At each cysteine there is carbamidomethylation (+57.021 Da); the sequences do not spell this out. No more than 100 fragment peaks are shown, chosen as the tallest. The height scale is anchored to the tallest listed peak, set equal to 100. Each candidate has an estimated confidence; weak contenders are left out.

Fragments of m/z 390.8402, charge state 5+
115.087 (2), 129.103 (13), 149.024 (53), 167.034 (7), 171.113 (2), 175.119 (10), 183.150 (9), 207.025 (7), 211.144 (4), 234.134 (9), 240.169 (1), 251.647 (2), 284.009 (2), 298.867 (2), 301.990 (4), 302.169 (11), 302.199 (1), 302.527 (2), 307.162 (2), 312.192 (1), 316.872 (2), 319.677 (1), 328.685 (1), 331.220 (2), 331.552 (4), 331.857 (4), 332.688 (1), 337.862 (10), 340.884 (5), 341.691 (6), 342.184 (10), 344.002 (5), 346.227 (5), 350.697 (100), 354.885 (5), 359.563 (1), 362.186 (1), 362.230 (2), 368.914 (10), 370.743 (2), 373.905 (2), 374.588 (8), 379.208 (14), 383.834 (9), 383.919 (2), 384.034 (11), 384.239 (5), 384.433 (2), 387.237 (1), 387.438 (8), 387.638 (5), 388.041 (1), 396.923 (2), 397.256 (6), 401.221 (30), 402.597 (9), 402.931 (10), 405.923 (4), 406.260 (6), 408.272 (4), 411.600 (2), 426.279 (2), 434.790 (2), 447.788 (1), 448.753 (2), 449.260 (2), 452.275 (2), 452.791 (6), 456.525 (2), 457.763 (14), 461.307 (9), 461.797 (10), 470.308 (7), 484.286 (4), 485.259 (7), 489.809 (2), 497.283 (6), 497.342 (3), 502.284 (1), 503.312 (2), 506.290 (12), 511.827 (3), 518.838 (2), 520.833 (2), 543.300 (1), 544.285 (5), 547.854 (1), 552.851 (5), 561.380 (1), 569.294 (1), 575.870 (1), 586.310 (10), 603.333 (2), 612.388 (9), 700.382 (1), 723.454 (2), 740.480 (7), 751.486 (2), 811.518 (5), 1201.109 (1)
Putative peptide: KKLRVDKAPLTPTGNRR 99%
Calculated mass: 1949.1647 Da
Intensity explained: 56%
Bond coverage: 11 of 16
Source protein: Transcription factor 19 (TCF19, Q9Y242)
Precursor neutral mass: 1949.165 Da
Order not fixed by the main ion series: L3-D6, G14-N15
Identified fragments:
m/z 129.103: b2++
m/z 175.119: y1+
m/z 183.150: int PL-CO
m/z 211.144: int PL
m/z 234.134: y6+++
m/z 240.169: b2-NH3+
m/z 251.647: y4++
m/z 302.169: y5++
m/z 312.192: int PLT
m/z 331.220: y2+
m/z 337.862: y9+++
m/z 341.691: y6-H2O++
m/z 342.184: y6-NH3++
m/z 346.227: b9+++
m/z 350.697: y6++
m/z 362.230: b6-NH3++
m/z 370.743: b6++
m/z 383.919: b10+++
m/z 387.237: prec-H2O^5
m/z 387.438: prec-NH3^5
m/z 387.638: prec-NH3^5 M+1
m/z 401.221: y7++
m/z 426.279: b7-NH3++
m/z 434.790: b7++
m/z 448.753: y8-H2O++
m/z 457.763: y8++
m/z 461.307: b8-H2O++
m/z 461.797: b8-NH3++
m/z 470.308: b8++
m/z 484.286: int LRVD
m/z 485.259: y4-NH3+
m/z 497.283: y9-H2O++
m/z 502.284: y4+
m/z 506.290: y9++
m/z 518.838: b9++
m/z 586.310: y5-NH3+
m/z 603.333: y5+
m/z 700.382: y6+
m/z 723.454: b6-NH3+
m/z 740.480: b6+

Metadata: Organism: Homo sapiens. The proteins had been digested by trypsin. Fragment ions were generated by HCD.